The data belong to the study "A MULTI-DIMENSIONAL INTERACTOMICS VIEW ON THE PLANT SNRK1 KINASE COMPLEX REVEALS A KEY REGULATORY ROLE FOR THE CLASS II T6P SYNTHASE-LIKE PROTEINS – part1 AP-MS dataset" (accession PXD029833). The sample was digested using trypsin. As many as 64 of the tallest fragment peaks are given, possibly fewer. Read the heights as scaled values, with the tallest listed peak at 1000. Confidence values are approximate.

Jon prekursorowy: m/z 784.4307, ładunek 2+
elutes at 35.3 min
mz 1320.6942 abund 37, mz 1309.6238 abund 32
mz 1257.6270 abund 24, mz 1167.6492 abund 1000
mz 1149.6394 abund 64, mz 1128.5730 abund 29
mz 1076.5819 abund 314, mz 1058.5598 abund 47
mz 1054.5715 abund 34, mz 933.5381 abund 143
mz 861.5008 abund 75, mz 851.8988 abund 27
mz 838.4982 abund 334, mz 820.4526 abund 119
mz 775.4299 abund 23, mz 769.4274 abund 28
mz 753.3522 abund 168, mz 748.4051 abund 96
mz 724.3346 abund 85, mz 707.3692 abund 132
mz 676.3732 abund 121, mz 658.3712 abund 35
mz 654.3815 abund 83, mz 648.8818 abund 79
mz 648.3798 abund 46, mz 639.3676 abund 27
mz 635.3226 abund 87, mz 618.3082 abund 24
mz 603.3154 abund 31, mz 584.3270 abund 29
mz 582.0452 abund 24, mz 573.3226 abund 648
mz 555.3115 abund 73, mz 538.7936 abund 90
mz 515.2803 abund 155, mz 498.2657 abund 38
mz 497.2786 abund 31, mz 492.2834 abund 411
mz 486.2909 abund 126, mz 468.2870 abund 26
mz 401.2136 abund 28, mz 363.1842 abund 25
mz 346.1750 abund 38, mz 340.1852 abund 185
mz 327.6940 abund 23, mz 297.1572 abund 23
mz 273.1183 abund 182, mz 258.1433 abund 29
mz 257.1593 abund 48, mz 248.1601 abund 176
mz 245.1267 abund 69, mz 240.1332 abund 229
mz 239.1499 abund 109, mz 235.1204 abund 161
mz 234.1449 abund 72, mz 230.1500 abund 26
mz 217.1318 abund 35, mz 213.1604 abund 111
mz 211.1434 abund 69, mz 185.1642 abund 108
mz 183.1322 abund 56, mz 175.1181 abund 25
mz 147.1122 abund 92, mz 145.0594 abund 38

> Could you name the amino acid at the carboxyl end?
Lysine, written K.

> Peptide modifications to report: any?
The answer is no.

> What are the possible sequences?
SGQKPHLLSQPFTK (99%)

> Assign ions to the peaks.
145.0594 -> b2, 147.1122 -> y1, 230.1500 -> y2-H2O, 235.1204 -> PH internal, 245.1267 -> a3, 248.1601 -> y2, 257.1593 -> QK internal, 273.1183 -> b3, 346.1750 -> PFT internal, 401.2136 -> b4, 492.2834 -> y4, 498.2657 -> b5, 538.7936 -> b10^2+, 584.3270 -> y10^2+, 603.3154 -> y5-NH3, 635.3226 -> b6, 639.3676 -> y11-H2O^2+, 648.3798 -> y11^2+, 676.3732 -> PHLLSQ internal, 707.3692 -> y6, 748.4051 -> b7, 775.4299 -> parent-H2O^2+, 820.4526 -> y7, 933.5381 -> y8, 1076.5819 -> b10, 1149.6394 -> y10-H2O, 1167.6492 -> y10, 1320.6942 -> b12

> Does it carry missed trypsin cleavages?
There are none.

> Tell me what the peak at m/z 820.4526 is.
The identity of the m/z 820.4526 peak is y7: the last 7 residues (LSQPFTK), charge 1+.